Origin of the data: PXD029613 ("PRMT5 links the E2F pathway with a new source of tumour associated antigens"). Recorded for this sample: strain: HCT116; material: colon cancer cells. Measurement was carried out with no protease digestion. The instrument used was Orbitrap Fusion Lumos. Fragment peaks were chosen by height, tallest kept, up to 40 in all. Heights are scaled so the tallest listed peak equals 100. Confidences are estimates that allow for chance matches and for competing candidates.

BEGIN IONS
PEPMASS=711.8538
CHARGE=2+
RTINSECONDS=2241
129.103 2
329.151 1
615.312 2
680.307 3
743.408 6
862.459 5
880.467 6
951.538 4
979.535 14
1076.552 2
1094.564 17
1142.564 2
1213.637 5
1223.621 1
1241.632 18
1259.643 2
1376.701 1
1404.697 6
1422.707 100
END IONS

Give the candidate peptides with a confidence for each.
RTEEVKHVDFY (confidence 0.99)

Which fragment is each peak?
  329.151 y2
  680.307 y5
  615.312 b5
  743.408 b6
  880.467 b7
  979.535 b8
  1094.564 b9
  1241.632 b10
  862.459 b7-H2O
  1076.552 b9-H2O
  1223.621 b10-H2O
  951.538 a8
  1213.637 a10
  1422.707 parent

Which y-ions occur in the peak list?
y2 and y5.